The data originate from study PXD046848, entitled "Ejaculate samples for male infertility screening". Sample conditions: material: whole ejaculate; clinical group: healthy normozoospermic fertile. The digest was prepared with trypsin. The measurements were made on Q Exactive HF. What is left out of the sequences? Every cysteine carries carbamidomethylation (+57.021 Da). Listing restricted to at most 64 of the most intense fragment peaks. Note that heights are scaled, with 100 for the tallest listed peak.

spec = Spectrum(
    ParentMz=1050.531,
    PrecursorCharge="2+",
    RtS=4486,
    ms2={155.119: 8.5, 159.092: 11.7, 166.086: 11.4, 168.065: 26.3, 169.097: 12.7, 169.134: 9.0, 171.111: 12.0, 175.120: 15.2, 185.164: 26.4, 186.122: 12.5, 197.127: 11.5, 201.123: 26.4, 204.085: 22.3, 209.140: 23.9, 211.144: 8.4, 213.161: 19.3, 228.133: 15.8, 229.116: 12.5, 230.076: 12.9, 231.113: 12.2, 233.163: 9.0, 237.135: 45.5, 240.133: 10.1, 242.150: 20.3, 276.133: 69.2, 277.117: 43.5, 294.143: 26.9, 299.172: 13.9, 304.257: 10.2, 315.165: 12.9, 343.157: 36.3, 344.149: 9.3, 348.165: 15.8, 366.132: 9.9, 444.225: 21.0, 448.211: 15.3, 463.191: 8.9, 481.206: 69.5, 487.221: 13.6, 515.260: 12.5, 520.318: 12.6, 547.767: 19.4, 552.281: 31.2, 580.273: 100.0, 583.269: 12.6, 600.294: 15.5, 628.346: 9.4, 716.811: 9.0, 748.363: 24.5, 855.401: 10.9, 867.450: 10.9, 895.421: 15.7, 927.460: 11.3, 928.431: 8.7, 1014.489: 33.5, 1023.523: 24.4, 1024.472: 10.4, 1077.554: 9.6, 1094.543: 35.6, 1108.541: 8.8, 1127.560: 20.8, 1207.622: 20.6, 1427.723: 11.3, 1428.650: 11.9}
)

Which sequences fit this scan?
HVEDVPAFQALGSLNDLQF
Reliability: 0.99
Runners-up: -

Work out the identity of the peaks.
166.09 (y1), 209.14 (a2), 237.14 (b2), 242.15 (int(ALG)), 276.13 (y2-H2O), 277.12 (y2-NH3), 294.14 (y2), 315.17 (int(SLN)), 348.17 (b3-H2O), 444.23 (int(PAFQ)), 463.19 (b4-H2O), 481.21 (b4), 515.26 (int(PAFQA)), 547.77 (b10 2+), 552.28 (a5), 580.27 (b5), 628.35 (int(PAFQAL)), 748.36 (b7), 895.42 (b8), 1077.55 (y10), 1094.54 (b10), 1207.62 (b11)

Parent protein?
Zinc-alpha-2-glycoprotein (AZGP1, P25311), residues 40 to 58.

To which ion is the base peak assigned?
m/z 580.273 is assigned as b5, that is, the first 5 residues (HVEDV), charge 1+.